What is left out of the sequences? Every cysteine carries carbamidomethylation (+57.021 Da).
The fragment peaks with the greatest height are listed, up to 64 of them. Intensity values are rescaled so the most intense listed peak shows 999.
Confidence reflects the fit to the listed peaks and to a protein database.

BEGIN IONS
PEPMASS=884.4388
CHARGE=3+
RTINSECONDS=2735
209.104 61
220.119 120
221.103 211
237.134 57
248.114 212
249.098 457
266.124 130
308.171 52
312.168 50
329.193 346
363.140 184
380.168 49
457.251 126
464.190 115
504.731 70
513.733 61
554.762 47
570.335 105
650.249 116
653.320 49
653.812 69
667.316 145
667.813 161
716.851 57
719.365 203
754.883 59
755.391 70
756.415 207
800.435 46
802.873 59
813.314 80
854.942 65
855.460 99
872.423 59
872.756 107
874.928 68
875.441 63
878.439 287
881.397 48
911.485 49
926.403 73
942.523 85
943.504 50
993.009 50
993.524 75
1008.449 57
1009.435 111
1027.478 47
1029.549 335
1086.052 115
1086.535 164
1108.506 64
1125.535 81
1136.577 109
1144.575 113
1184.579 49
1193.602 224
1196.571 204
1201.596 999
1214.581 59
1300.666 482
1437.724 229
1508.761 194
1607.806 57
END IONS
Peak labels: [(329.193, "y3"), (457.251, "y4"), (570.335, "y5"), (756.415, "y6"), (942.523, "y8"), (1029.549, "y9"), (1144.575, "y10"), (1201.596, "y11"), (1300.666, "y12"), (1437.724, "y13"), (719.365, "y13^2"), (1508.761, "y14"), (754.883, "y14^2"), (854.942, "y16^2"), (911.485, "y17^2"), (993.009, "y18^2"), (1086.052, "y20^2"), (1136.577, "y21^2"), (1193.602, "y22^2"), (266.124, "b2"), (380.168, "b3"), (1214.581, "b11"), (312.168, "y3-NH3"), (1184.579, "y11-NH3"), (248.114, "b2-H2O"), (249.098, "b2-NH3"), (363.140, "b3-NH3"), (464.190, "b4-NH3"), (650.249, "b6-NH3"), (813.314, "b7-NH3"), (926.403, "b8-NH3"), (513.733, "b9-H2O^2"), (1125.535, "b10-H2O"), (1196.571, "b11-H2O"), (667.316, "b12-H2O^2"), (667.813, "b12-NH3^2"), (716.851, "b13-H2O^2"), (802.873, "b15-H2O^2"), (878.439, "parent-H2O^3"), (209.104, "int. AH"), (237.134, "int. HV"), (308.171, "int. VAH"), (755.391, "y14^2 13C")]
Assignment: QHNTGEYLTVAHVGDSSVWLQPGR
Est. probability: 99%
PTMs: none
Calculated monoisotopic mass: 2650.2888 Da
Error: +2.2 ppm
Intensity explained: 81%
Bond coverage: 17 of 23
Species: Frankia alni
Precursor neutral mass: 2650.295 Da

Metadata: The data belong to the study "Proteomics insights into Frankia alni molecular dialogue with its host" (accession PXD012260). organism=Frankia alni ACN14a. Recorded for this sample: strain: ACN14a. enzyme=trypsin. MS/MS acquired on Q Exactive.